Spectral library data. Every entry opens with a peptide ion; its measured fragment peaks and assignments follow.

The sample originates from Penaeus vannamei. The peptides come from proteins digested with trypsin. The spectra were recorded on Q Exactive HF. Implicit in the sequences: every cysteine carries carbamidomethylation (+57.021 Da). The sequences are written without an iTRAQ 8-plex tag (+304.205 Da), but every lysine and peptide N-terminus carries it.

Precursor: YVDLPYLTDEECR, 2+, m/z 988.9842
- [682.365 9999] b3
- [468.270 9423] b1
- [203.183 6752]
- [1182.510 5782] y9
- [141.093 4966]
- [221.194 4839]
- [147.110 4767]
- [593.232 4726] y4
- [1295.591 4337] y10
- [136.076 3950] immonium Y
- [205.190 3900]
- [305.207 3631]
- [175.119 3585] y1
- [451.313 3518]
- [335.149 3513] y2
- [1672.751 3506]
- [110.071 3307]
- [201.182 3235]
- [795.451 3126] b4
- [253.079 3098]
- [219.193 2788]
- [139.086 2661]
- [567.339 2658] b2
- [149.117 2521]
- [223.200 2493]
- [440.275 2440] a1
- [711.359 2422]
- [376.245 2407]
- [1509.691 2231] y12
- [159.103 2021]
- [145.099 1963]
- [1410.626 1903] y11
- [420.235 1721]
- [157.097 1691]
- [323.217 1669]
- [159.091 1496]
- [433.267 1274]
- [464.190 1172] y3
- [156.076 1124]
- [163.110 1088]
Posterior probability: 0.99

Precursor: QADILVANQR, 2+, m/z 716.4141
- [201.182 9999]
- [1128.610 9489]
- [1127.620 8594]
- [219.193 6836]
- [175.119 6075] y1
- [203.184 5751]
- [418.295 5026]
- [145.099 5022]
- [433.268 4996] b1
- [813.496 4728] y7
- [999.558 4539] y9
- [143.100 4111]
- [305.209 3843]
- [1015.515 3758]
- [619.331 3552] b3
- [1289.725 3424]
- [221.194 3421]
- [141.093 3398]
- [147.110 3248]
- [1290.708 3152]
- [787.407 2988]
- [451.314 2817]
- [547.340 2627]
- [886.473 2500]
- [163.111 2498]
- [921.460 2431]
- [707.900 2300] precursor-17^2
- [159.091 2229]
- [928.527 2224] y8
- [1214.629 2220]
- [386.738 2184]
- [205.190 2106]
- [197.128 2083]
- [259.093 2078]
- [1110.605 1990]
- [159.104 1949]
- [110.071 1946]
- [700.417 1938] y6
- [719.854 1933]
- [845.505 1871] b5
Posterior probability: 0.99